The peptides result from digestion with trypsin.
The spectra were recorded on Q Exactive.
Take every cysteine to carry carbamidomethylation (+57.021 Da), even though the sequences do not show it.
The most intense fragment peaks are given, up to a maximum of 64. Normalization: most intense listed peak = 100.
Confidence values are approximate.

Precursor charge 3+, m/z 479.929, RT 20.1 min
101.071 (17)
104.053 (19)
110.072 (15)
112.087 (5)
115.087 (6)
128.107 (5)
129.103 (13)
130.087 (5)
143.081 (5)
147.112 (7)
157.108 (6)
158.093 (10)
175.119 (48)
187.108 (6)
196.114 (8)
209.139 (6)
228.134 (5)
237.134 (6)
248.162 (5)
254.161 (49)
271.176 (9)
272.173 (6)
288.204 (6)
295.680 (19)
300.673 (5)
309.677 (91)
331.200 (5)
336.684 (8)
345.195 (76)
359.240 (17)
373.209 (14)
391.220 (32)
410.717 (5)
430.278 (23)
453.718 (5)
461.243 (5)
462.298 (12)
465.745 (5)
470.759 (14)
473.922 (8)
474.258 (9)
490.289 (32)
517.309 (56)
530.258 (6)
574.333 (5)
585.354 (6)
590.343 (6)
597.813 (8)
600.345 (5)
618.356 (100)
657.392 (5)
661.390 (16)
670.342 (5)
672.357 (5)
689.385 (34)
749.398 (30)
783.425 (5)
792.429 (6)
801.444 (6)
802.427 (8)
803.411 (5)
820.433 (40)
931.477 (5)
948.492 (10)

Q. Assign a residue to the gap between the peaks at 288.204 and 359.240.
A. For a gap of 71.036, the match is alanine (A), with residue mass 71.037.

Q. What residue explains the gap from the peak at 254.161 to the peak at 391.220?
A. Measured gap 137.059 versus residue mass 137.059: a match to histidine (H).

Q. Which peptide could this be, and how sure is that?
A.
  RPHVQAMTSAALR - 99%

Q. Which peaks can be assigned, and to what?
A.
* 309.677 = b5(2+)
* 345.195 = b6(2+)
* 517.309 = y5
* 254.161 = b2
* 175.119 = y1
* 820.433 = b7
* 689.385 = b6
* 490.289 = b4
* 391.220 = b3
* 749.398 = y7
* 430.278 = y4
* 104.053 = imm(M)
* 359.240 = y3
* 101.071 = imm(Q)
* 661.390 = a6
* 110.072 = imm(H)
* 373.209 = b3-H2O
* 948.492 = y9
* 158.093 = y1-NH3
* 474.258 = precursor-NH3(3+)
* 271.176 = y2-NH3
* 336.684 = b6-NH3(2+)
* 473.922 = precursor-H2O(3+)
* 196.114 = b3(2+)
* 237.134 = b2-NH3
* 157.108 = y1-H2O
* 792.429 = a7
* 115.087 = internal-AA-CO
* 187.108 = b3-H2O(2+)
* 288.204 = y2
* 228.134 = internal-VQ
* 143.081 = internal-AA
* 461.243 = b8(2+)
* 672.357 = b6-NH3
* 300.673 = b5-H2O(2+)
* 465.745 = y9-H2O(2+)
* 410.717 = b7(2+)
* 112.087 = imm(R-NH3)

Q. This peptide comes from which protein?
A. 3-(3-hydroxy-phenyl)propionate hydroxylase, FAD/NAD(P)-binding (FRAAL2325, Q0RNB5), residues 373 to 385.

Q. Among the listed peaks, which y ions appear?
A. y1, y2, y3, y4, y5, y7 and y9.

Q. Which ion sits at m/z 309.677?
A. m/z 309.677: b5(2+), the first 5 residues (RPHVQ), charge 2+.

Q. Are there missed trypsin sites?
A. No.